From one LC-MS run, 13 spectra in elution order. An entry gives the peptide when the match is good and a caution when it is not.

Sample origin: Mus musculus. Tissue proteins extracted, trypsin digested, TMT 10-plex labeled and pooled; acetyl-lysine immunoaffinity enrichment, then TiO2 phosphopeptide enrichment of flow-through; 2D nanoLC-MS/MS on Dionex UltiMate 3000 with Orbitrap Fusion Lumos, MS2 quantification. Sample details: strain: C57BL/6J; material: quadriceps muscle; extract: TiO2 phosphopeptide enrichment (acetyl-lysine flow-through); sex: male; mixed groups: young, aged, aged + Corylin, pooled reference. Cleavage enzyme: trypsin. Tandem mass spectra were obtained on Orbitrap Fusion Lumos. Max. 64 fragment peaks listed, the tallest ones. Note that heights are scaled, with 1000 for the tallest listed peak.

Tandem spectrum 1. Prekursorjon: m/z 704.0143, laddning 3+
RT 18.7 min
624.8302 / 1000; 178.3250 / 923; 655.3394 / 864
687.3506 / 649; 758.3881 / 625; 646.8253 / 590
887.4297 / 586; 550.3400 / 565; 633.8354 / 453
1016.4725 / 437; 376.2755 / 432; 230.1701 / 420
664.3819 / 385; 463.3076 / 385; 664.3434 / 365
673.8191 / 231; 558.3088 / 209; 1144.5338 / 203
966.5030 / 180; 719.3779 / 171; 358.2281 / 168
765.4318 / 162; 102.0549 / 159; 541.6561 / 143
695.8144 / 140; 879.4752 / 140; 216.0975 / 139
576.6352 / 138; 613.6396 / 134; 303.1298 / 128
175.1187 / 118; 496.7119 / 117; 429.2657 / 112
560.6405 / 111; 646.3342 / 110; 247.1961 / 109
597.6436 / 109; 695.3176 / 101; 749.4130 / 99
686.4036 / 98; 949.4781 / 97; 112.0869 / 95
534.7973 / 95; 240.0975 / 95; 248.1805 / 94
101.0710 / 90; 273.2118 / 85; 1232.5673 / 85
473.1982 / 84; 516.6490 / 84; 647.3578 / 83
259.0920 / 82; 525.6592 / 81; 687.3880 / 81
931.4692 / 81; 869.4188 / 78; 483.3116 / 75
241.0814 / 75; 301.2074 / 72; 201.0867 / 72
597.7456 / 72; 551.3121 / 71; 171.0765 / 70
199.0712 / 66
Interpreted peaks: 376.2755 y1, 463.3076 y2, 550.3400 y3, 664.3819 y4, 765.4318 y5, 879.4752 y6, 966.5030 y7, 358.2281 b1, 429.2657 b2, 558.3088 b3, 687.3506 b4, 758.3881 b5, 887.4297 b6, 1016.4725 b7, 1144.5338 b8, 647.3578 y4-NH3, 949.4781 y7-NH3, 869.4188 b6-H2O, 303.1298 int. SNT, 101.0710 imm. Q, 102.0549 imm. E, 230.1701 whole tag
Candidate peptides:
1. (tmt)-QAEEAEEQSNTNSSK(tmt), 75%
2. anything else, 25%

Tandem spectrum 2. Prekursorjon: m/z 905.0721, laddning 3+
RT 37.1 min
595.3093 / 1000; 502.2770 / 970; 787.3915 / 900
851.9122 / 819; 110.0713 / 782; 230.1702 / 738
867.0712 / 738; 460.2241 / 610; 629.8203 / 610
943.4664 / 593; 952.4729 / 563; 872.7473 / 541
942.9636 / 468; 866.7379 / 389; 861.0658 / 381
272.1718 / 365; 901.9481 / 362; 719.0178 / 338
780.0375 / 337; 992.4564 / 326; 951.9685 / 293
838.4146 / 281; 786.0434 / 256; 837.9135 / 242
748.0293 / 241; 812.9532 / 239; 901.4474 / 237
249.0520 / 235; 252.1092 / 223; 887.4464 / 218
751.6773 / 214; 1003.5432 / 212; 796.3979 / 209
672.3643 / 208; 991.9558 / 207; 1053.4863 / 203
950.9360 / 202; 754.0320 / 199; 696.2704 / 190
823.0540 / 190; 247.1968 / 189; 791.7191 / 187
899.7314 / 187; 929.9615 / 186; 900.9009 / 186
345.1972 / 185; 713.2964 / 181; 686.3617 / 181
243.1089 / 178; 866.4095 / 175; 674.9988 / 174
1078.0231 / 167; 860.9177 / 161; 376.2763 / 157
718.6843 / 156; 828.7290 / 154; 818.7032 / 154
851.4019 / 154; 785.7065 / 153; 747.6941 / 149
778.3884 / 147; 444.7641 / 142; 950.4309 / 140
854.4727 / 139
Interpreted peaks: 713.2964 y6, 345.1972 b1, 460.2241 b2, 444.7641 b4²⁺, 1003.5432 b5, 502.2770 b5²⁺, 595.3093 b7²⁺, 900.9009 b12²⁺, 950.4309 b13²⁺, 243.1089 y2-H2O, 696.2704 y6-NH3, 629.8203 b8-H3PO4²⁺, 686.3617 b9-H3PO4²⁺, 787.3915 b11-H3PO4²⁺, 851.9122 b12-H3PO4²⁺, 901.4474 b13-H3PO4²⁺, 951.9685 b14-H3PO4²⁺, 991.9558 b14-H2O²⁺, 252.1092 int. HN, 110.0713 imm. H, 230.1702 whole tag, 901.9481 b13-H3PO4²⁺ M+1, 950.9360 b13²⁺ M+1, 952.4729 b14-H3PO4²⁺ M+1, 992.4564 b14-H2O²⁺ M+1
Candidate peptides:
1. (tmt)-DDAK(tmt)DADS(ph)LSDEVTHNSNQN, 95%

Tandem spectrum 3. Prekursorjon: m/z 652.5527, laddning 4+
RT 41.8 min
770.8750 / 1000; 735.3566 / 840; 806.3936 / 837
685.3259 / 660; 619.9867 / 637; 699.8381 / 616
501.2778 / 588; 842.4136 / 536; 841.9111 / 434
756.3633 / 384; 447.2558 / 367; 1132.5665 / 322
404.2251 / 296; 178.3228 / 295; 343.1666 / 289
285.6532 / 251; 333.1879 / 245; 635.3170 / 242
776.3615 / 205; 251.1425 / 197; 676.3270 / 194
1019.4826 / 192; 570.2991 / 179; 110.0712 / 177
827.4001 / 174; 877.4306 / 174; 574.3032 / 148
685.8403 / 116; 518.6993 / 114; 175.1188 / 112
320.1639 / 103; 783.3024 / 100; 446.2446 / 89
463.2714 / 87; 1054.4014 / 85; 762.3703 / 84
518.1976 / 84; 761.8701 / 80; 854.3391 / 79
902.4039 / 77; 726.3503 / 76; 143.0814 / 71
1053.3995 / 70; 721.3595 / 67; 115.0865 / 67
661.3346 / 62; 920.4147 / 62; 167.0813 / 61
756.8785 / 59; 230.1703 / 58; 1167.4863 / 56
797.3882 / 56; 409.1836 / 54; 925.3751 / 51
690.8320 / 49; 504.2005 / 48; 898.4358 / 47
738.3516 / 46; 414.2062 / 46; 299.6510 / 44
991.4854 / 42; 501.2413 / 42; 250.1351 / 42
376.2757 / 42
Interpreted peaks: 175.1188 y1, 333.1879 y3, 404.2251 y4, 501.2778 y5, 251.1425 y5²⁺, 783.3024 y7, 854.3391 y8, 925.3751 y9, 446.2446 b2, 574.3032 b3, 661.3346 b4, 776.3615 b5, 920.4147 b7, 1019.4826 b8, 1132.5665 b9, 635.3170 b10²⁺, 699.8381 b11²⁺, 735.3566 b12²⁺, 770.8750 b13²⁺, 806.3936 b14²⁺, 841.9111 b15²⁺, 877.4306 b16²⁺, 570.2991 y6-H3PO4, 285.6532 y6-H3PO4²⁺, 685.3259 y7-H3PO4, 343.1666 y7-H3PO4²⁺, 756.3633 y8-H3PO4, 827.4001 y9-H3PO4, 414.2062 y9-H3PO4²⁺, 898.4358 y10-H3PO4, 902.4039 b7-H2O, 690.8320 b11-H2O²⁺, 726.3503 b12-H2O²⁺, 761.8701 b13-H2O²⁺, 797.3882 b14-H2O²⁺, 991.4854 a8, 115.0865 int. AA-CO, 143.0814 int. AA, 409.1836 int. HEAA, 110.0712 imm. H, 230.1703 whole tag, 762.3703 b13-H2O²⁺ M+1, 842.4136 b15²⁺ M+1
Candidate peptides:
1. (tmt)-SEQSN(deam)GSVLHEAAAAAADS(ph)PAGTR, 90%

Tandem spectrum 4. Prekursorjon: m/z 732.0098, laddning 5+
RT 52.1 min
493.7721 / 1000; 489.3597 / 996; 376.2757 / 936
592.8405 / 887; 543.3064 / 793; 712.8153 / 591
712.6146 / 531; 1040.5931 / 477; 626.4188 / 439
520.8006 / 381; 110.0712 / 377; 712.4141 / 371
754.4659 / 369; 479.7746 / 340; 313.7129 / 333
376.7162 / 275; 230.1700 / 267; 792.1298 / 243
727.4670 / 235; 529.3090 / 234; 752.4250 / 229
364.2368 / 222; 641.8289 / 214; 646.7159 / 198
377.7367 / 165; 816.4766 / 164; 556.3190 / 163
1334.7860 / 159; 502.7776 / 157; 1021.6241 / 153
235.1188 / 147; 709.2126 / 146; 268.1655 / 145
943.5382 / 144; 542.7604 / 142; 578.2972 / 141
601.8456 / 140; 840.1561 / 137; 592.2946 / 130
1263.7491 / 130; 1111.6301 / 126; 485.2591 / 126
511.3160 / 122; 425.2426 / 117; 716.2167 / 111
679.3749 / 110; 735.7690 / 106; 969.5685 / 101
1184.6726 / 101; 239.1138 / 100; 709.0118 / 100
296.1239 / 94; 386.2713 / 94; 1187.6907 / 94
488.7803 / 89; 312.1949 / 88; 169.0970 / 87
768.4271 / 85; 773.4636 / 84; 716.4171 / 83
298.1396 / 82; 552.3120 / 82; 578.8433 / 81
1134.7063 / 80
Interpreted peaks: 376.2757 y1, 489.3597 y2, 626.4188 y3, 313.7129 y3²⁺, 727.4670 y4, 364.2368 y4²⁺, 943.5382 y6, 1040.5931 y7, 520.8006 y7²⁺, 1111.6301 y8, 556.3190 y8²⁺, 386.2713 b1, 542.7604 b7²⁺, 592.2946 b8²⁺, 641.8289 b9²⁺, 679.3749 b14³⁺, 768.4271 b17³⁺, 312.1949 b4-H3PO4²⁺, 752.4250 b5-H3PO4, 376.7162 b5-H3PO4²⁺, 425.2426 b6-H3PO4²⁺, 493.7721 b7-H3PO4²⁺, 543.3064 b8-H3PO4²⁺, 1184.6726 b9-H3PO4, 592.8405 b9-H3PO4²⁺, 969.5685 b14-H3PO4²⁺, 169.0970 int. PA, 235.1188 int. PH, 239.1138 int. TH, 268.1655 int. PAV, 298.1396 int. PQ(deam)A, 754.4659 int. PQ(deam)AVK(tmt), 110.0712 imm. H, 230.1700 whole tag
Candidate peptides:
1. (tmt)-RPAS(ph)EPHVVPQ(deam)AVK(tmt)PAVIQAPSETHIK(tmt) at M+1, 60%
2. (tmt)-RPAS(ph)EPHVVPQAVK(tmt)PAVIQAPSETHIK(tmt) at M+2, 20%
3. (tmt)-RPAS(ph)EPHVVPQAVK(tmt)PAVIQ(deam)APSETHIK(tmt) at M+1, 10%

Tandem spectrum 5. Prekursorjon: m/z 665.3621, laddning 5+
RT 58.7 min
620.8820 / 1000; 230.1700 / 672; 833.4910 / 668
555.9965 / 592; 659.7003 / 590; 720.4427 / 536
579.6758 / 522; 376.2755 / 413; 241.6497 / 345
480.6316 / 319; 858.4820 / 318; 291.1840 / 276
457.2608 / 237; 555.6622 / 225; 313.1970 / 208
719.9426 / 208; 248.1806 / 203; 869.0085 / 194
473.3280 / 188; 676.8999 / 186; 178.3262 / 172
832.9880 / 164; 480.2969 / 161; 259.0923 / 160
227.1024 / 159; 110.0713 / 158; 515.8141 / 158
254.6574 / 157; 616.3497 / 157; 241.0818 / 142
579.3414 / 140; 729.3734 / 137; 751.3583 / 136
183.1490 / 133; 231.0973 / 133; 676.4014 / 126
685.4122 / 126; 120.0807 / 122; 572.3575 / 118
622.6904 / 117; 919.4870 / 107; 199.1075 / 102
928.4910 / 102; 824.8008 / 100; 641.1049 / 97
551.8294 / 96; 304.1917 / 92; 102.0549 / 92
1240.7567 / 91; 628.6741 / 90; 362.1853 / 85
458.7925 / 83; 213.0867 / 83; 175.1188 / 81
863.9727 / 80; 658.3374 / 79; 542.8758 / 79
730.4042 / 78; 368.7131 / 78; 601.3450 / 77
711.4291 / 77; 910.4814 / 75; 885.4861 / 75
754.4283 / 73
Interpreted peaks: 376.2755 y1, 473.3280 y2, 458.7925 y6²⁺, 515.8141 y7²⁺, 572.3575 y8²⁺, 1240.7567 y9, 620.8820 y9²⁺, 751.3583 b5, 676.4014 y10-NH3²⁺, 711.4291 y11-H2O²⁺, 457.2608 b3-H3PO4, 754.4283 b6-H3PO4, 102.0549 imm. E, 230.1700 whole tag, 676.8999 y10-NH3²⁺ M+1
Candidate peptides:
1. (tmt)-GTS(ph)PVTQVK(tmt)DETTAQPLNLSSRPK(tmt) at M+1, 70%
2. (tmt)-GT(ph)SPVTQVK(tmt)DETTAQPLNLSSRPK(tmt) at M+1, 10%
3. (tmt)-GT(ph)SPVTQVK(tmt)DETTAQ(deam)PLNLSSRPK(tmt), 5%
4. anything else, 15%

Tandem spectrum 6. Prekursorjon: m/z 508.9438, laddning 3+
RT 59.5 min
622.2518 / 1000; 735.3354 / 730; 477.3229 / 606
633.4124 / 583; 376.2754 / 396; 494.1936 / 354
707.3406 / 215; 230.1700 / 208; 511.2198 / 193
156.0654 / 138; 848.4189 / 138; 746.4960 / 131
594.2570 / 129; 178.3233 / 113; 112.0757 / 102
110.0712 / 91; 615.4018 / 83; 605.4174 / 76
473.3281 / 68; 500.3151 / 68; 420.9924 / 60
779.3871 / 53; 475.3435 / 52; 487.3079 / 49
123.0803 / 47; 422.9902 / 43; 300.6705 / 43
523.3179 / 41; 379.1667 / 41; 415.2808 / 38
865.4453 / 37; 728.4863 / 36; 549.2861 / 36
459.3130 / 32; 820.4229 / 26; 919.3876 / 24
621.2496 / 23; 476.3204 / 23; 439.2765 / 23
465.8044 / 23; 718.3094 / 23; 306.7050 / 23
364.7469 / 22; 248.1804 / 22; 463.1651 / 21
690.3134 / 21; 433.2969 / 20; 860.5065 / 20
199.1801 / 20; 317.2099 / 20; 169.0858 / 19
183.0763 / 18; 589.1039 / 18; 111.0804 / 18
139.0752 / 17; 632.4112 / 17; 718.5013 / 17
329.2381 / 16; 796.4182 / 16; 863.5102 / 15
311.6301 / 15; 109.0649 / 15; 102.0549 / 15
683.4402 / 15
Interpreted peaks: 376.2754 y1, 475.3435 y2, 306.7050 y3²⁺, 683.4402 y4, 439.2765 y6²⁺, 549.2861 b3-H3PO4, 110.0712 imm. H, 230.1700 whole tag
Candidate peptides:
1. (tmt)-YSS(ph)PPAHVK(tmt) at M+1, 25%
2. (tmt)-YS(ph)SPPAHVK(tmt) at M+1, 5%
3. anything else, 70%

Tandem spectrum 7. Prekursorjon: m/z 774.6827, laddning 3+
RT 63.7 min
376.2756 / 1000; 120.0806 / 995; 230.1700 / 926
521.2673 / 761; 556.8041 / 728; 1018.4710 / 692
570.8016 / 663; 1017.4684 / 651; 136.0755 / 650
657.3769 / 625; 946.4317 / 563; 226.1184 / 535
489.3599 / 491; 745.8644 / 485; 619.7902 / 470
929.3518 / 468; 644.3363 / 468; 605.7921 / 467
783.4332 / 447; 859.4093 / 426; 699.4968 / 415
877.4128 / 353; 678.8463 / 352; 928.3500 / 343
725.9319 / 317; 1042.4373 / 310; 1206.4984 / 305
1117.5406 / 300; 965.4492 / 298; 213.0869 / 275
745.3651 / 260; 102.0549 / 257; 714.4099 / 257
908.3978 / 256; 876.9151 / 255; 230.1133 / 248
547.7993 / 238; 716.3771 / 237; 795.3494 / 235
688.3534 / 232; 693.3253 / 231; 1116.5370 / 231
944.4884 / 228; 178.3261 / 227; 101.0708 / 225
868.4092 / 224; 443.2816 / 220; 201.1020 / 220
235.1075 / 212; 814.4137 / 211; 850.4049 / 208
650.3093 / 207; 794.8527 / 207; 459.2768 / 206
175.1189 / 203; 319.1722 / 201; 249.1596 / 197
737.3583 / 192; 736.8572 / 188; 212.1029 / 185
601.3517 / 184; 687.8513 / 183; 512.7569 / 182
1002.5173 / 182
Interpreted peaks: 175.1189 y1, 319.1722 y3, 650.3093 y6, 928.3500 y8, 443.2816 b2, 601.3517 b4, 716.3771 b5, 946.4317 b7, 1017.4684 b8, 1116.5370 b9, 102.0549 imm. E, 136.0755 imm. Y, 230.1700 whole tag, 929.3518 y8 M+1, 1018.4710 b8 M+1, 1117.5406 b9 M+1
Candidate peptides:
1. (tmt)-NVSADDDAVYIC(mmts)ETTEGSR at M+2, 99%

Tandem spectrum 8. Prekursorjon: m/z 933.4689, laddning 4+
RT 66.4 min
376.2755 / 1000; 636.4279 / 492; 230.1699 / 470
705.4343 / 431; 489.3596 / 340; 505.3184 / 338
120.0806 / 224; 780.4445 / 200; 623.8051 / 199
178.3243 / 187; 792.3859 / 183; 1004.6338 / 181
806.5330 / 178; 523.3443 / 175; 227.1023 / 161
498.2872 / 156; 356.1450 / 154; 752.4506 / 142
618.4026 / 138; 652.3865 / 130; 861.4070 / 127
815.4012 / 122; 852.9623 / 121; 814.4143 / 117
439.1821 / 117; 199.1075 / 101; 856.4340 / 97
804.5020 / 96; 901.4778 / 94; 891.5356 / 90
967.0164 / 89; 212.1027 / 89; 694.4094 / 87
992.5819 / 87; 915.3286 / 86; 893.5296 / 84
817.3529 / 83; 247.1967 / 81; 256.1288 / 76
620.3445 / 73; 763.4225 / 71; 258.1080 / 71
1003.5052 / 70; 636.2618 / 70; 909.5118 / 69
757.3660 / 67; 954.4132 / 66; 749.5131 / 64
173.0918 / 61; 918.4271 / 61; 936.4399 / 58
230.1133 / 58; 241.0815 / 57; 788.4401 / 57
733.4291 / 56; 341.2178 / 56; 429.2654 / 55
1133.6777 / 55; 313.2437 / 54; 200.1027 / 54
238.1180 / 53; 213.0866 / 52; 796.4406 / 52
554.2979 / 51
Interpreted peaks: 376.2755 y1, 505.3184 y2, 618.4026 y3, 705.4343 y4, 804.5020 y5, 891.5356 y6, 992.5819 y7, 429.2654 b2, 792.3859 b5, 936.4399 b7, 498.2872 b3-H3PO4, 694.4094 b5-H3PO4, 861.4070 b6-H2O, 918.4271 b7-H2O, 120.0806 imm. F, 230.1699 whole tag
Candidate peptides:
1. (tmt)-AQS(ph)PVSGPNVAFQTDVTTLNDQSATSVSLEK(tmt) at M+1, 40%
2. (tmt)-AQS(ph)PVSGPNVAFQTDVTTLN(deam)DQSATSVSLEK(tmt), 20%
3. (tmt)-AQS(ph)PVSGPNVAFQ(deam)TDVTTLNDQSATSVSLEK(tmt), 15%
4. (tmt)-AQS(ph)PVSGPN(deam)VAFQTDVTTLNDQSATSVSLEK(tmt), 10%
5. anything else, 15%

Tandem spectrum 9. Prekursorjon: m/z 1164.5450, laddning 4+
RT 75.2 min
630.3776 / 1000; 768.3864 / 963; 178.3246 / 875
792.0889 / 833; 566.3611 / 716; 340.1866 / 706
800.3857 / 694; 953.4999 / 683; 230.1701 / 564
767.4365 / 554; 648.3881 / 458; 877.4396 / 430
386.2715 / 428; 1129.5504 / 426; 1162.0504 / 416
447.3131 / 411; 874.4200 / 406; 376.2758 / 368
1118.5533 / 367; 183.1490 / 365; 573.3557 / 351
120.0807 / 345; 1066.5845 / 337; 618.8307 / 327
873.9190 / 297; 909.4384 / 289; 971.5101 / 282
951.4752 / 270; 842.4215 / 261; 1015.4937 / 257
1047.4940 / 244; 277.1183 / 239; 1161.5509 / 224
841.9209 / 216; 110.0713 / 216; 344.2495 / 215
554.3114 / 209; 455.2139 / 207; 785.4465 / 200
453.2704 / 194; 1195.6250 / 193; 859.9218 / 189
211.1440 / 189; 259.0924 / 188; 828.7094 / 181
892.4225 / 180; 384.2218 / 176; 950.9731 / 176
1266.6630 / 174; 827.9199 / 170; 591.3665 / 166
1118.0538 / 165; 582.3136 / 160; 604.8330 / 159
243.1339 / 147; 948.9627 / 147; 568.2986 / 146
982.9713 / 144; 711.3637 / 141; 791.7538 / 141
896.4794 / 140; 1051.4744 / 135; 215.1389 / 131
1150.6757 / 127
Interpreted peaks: 376.2758 y1, 447.3131 y2, 1051.4744 y8, 386.2715 b1, 554.3114 b9²⁺, 618.8307 b10²⁺, 573.3557 y4-H3PO4, 630.3776 y5-H3PO4, 767.4365 y6-H3PO4, 384.2218 y6-H3PO4²⁺, 896.4794 y7-H3PO4, 953.4999 y8-H3PO4, 1066.5845 y9-H3PO4, 1195.6250 y10-H3PO4, 1266.6630 y11-H3PO4, 1118.0538 y19-H3PO4²⁺, 566.3611 b3-H2O, 340.1866 int. PLE, 453.2704 int. PLEL, 455.2139 int. ELDP, 582.3136 int. PLELE, 110.0713 imm. H, 120.0807 imm. F, 230.1701 whole tag, 1118.5533 y19-H3PO4²⁺ M+1
Candidate peptides:
1. (tmt)-RPTPPASGNEM(ox)TNFAFELDPLELEEEEAELGEHGGS(ph)AK(tmt) at M+2, 90%

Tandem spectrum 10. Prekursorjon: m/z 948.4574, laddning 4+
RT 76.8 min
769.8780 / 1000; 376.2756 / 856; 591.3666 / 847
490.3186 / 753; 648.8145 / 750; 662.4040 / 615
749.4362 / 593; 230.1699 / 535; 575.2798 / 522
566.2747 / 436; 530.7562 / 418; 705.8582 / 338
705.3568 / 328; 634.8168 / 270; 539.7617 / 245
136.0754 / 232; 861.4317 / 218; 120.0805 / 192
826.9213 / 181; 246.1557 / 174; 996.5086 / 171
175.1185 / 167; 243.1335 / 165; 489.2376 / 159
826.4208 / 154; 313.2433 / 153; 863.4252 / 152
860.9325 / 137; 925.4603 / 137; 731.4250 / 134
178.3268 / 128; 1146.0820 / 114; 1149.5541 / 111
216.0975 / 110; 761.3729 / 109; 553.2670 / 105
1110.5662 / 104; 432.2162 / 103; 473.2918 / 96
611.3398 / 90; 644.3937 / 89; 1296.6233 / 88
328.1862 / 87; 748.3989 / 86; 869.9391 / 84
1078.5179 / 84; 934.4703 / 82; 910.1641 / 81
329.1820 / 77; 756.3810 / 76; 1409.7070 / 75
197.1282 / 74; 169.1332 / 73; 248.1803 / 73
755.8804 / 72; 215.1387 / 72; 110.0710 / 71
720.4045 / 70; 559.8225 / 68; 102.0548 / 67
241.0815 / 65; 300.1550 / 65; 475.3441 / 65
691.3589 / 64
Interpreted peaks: 376.2756 y1, 490.3186 y2, 591.3666 y3, 662.4040 y4, 749.4362 y5, 611.3398 b3, 748.3989 b4, 863.4252 b5, 432.2162 b5²⁺, 489.2376 b6²⁺, 1078.5179 b7, 539.7617 b7²⁺, 1149.5541 b8, 575.2798 b8²⁺, 1296.6233 b9, 648.8145 b9²⁺, 1409.7070 b10, 705.3568 b10²⁺, 769.8780 b11²⁺, 826.4208 b12²⁺, 869.9391 b13²⁺, 473.2918 y2-NH3, 644.3937 y4-H2O, 731.4250 y5-H2O, 530.7562 b7-H2O²⁺, 566.2747 b8-H2O²⁺, 860.9325 b13-H2O²⁺, 925.4603 b14-NH3²⁺, 720.4045 a4, 215.1387 int. LE-CO, 216.0975 int. NT, 243.1335 int. LE, 300.1550 int. LEG, 329.1820 int. ISQ, 102.0548 imm. E, 110.0710 imm. H, 120.0805 imm. F, 136.0754 imm. Y, 230.1699 whole tag, 705.8582 b10²⁺ M+1, 826.9213 b12²⁺ M+1, 861.4317 b13-H2O²⁺ M+1
Candidate peptides:
1. (tmt)-FSFHDNTAFLEISQLEGTDSGTYTC(mmts)SATNK(tmt) at M+2, 95%

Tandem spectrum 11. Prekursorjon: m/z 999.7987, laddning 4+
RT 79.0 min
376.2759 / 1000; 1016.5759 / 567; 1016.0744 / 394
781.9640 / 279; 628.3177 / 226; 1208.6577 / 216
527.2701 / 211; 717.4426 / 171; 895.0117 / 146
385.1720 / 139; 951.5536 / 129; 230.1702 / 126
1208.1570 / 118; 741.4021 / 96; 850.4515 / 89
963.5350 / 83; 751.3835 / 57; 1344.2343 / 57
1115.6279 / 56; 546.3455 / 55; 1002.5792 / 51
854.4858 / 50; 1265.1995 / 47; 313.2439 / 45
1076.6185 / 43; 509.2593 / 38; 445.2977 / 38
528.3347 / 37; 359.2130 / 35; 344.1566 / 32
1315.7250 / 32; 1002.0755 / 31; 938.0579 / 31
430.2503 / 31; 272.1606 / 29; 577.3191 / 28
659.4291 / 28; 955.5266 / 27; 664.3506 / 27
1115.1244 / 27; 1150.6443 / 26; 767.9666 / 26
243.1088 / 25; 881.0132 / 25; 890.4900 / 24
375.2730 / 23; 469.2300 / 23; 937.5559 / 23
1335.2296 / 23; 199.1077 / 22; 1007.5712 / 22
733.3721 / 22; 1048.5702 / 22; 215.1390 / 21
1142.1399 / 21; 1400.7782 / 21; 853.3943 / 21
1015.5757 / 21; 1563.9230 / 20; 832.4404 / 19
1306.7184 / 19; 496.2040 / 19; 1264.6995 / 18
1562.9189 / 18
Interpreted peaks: 376.2759 y1, 359.2130 b1, 430.2503 b2, 577.3191 b3, 664.3506 b4, 751.3835 b5, 850.4515 b6, 963.5350 b7, 1076.6185 b8, 717.4426 b9²⁺, 1562.9189 b10, 781.9640 b10²⁺, 895.0117 b12²⁺, 951.5536 b13²⁺, 1016.0744 b14²⁺, 1115.1244 b16²⁺, 1150.6443 b17²⁺, 1208.1570 b18²⁺, 1264.6995 b19²⁺, 733.3721 b5-H2O, 832.4404 b6-H2O, 1007.5712 b14-NH3²⁺, 1142.1399 b17-NH3²⁺, 1306.7184 b20-NH3²⁺, 1335.2296 b21-NH3²⁺, 199.1077 int. PT, 215.1390 int. LT, 243.1088 int. NQ, 272.1606 int. LTG, 344.1566 int. TNQ, 385.1720 int. PTAD, 469.2300 int. EPQ(deam)I, 230.1702 whole tag, 1016.5759 b14²⁺ M+1, 1115.6279 b16²⁺ M+1, 1208.6577 b18²⁺ M+1, 1265.1995 b19²⁺ M+1, 1563.9230 b10 M+1
Candidate peptides:
1. (tmt)-EAFSSVIIK(tmt)EPQ(deam)IEPTADLTGITNQLITC(mmts)K(tmt) at M+2, 90%

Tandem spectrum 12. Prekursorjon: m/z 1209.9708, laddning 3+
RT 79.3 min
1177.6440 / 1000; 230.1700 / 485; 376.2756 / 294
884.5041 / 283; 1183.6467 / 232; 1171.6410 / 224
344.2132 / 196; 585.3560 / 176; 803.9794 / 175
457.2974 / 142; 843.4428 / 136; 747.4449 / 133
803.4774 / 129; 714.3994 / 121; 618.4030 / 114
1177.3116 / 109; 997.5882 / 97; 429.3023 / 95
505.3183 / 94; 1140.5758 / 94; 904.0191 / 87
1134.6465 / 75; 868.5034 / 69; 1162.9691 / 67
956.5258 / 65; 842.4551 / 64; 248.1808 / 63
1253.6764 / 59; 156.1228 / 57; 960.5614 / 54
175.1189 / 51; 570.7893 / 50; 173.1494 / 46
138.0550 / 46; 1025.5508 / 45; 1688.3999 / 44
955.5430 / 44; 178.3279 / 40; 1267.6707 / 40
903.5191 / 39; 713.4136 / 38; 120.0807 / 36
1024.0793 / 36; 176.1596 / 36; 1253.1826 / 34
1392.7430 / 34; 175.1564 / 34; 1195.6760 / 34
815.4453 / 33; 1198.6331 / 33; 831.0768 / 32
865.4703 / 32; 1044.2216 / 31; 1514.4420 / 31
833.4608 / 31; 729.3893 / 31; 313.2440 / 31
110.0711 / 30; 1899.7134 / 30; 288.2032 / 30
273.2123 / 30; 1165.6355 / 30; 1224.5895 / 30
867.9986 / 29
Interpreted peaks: 376.2756 y1, 505.3183 y2, 618.4030 y3, 747.4449 y4, 884.5041 y5, 997.5882 y6, 1134.6465 y7, 803.4774 y10²⁺, 867.9986 y11²⁺, 903.5191 y12²⁺, 1024.0793 y14²⁺, 1195.6760 y17²⁺, 1253.1826 y18²⁺, 344.2132 b1, 457.2974 b2, 585.3560 b3, 714.3994 b4, 843.4428 b5, 956.5258 b6, 1025.5508 b7-H3PO4, 1140.5758 b8-H3PO4, 1198.6331 b18-H3PO4²⁺, 429.3023 a2, 815.4453 a5, 1177.3116 p-H3PO4³⁺, 110.0711 imm. H, 230.1700 whole tag, 803.9794 y10²⁺ M+1, 1253.6764 y18²⁺ M+1
Candidate peptides:
1. (tmt)-NLQQ(deam)EIS(ph)DLTEQIAEGGK(tmt)HIHELEK(tmt), 90%

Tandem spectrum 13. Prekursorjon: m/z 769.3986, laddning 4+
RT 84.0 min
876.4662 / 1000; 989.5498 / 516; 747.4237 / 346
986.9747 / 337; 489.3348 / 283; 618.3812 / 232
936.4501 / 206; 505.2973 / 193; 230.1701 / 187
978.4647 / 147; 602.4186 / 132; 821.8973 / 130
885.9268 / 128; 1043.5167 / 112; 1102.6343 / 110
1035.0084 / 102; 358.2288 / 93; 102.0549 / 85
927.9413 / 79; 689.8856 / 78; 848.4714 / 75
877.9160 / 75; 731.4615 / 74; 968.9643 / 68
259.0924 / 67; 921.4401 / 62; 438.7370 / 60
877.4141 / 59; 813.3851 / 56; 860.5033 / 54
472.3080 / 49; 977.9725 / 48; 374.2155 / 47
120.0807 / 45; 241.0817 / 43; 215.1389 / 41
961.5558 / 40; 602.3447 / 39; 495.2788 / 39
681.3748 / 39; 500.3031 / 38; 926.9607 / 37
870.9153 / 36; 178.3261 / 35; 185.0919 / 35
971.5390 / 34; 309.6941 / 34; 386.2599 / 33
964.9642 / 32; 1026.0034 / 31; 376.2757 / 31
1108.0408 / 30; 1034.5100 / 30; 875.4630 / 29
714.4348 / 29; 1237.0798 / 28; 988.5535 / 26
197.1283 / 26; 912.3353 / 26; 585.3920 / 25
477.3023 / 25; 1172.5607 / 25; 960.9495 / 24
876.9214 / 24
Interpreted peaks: 376.2757 y1, 689.8856 y9²⁺, 618.3812 b3, 747.4237 b4, 876.4662 b5, 989.5498 b6, 438.7370 y5-NH3²⁺, 681.3748 y9-NH3²⁺, 1034.5100 y15-NH3²⁺, 971.5390 b6-H2O, 848.4714 a5, 961.5558 a6, 102.0549 imm. E, 120.0807 imm. F, 230.1701 whole tag, 1035.0084 y15-NH3²⁺ M+1
Candidate peptides:
1. (tmt)-LQFEELEVDYEAIRSEM(ox)EQLK(tmt) at M+1, 80%
2. (tmt)-LQFEELEVDYEAIRSEM(ox)EQ(deam)LK(tmt), 10%